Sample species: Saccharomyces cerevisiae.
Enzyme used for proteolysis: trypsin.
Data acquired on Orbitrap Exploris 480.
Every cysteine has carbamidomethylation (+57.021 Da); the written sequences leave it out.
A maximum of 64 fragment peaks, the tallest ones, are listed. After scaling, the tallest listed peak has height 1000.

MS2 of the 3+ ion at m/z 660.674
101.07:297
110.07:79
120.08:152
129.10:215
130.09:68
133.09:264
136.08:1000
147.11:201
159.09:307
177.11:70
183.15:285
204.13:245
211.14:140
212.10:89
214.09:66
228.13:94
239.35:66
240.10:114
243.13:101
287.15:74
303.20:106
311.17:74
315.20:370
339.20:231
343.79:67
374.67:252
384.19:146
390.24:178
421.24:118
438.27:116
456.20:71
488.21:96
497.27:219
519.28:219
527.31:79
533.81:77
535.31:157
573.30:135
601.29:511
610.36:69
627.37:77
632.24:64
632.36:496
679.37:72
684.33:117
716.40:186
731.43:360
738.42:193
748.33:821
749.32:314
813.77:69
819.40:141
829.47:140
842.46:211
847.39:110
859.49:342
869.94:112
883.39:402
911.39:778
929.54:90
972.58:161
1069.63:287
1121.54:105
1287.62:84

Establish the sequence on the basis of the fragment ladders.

The precursor ion (m/z 660.674, charge 3+) has a neutral mass of 1979.000 Da.

In the y series, reading runs from the C-terminus and begins at water plus a proton (19.018):
y1 147.11: +128.09 = K
y2 204.13: +57.02 = G
y3 303.20: +99.07 = V
y4 390.24: +87.04 = S
y5 519.28: +129.04 = E
y6 632.36: +113.08 = L/I
y7 731.43: +99.07 = V
y8 859.49: +128.06 = Q
y9 972.58: +113.09 = L/I
y10 1069.63: +97.05 = P
Subtracting the last y ion from MH+: 910.38 = a stretch of undetermined residues

The b series goes from the N-terminus, and its starting value is a proton (1.007):
b? 488.21: +487.20 = a stretch of undetermined residues
b? 601.29: +113.08 = L/I
b? 748.33: +147.04 = M(+15.99)
b? 911.39: +163.06 = Y
b? 1121.54: +210.15 = possibly L/I + P

Combined: [487.20 Da]LM(+15.99)YPLQVLESVGK. These steps give only the mass of each gap. Any L could be I.

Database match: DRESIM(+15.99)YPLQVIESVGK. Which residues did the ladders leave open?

487.20 = DRES (calculated 487.203)
Whole peptide: calculated 1979.003 Da, measured 1979.000.

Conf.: very high
Marked peaks:
101.07	Imm-Q
129.10	y1-H2O
130.09	y1-NH3
136.08	Imm-Y
147.11	y1
183.15	internal PL-CO
204.13	y2
211.14	internal PL
228.13	internal QV
243.13	internal IE
303.20	y3
339.20	internal PLQ
374.67	b6++
390.24	y4
421.24	y8-H2O++
438.27	internal PLQV
456.20	b7++
488.21	b4
519.28	y5
535.31	y10++
573.30	a5
601.29	b5
632.36	y6
684.33	b6-CH4SO
731.43	y7
748.33	b6
842.46	y8-NH3
847.39	b7-CH4SO
859.49	y8
911.39	b7
972.58	y9
1069.63	y10
1121.54	b9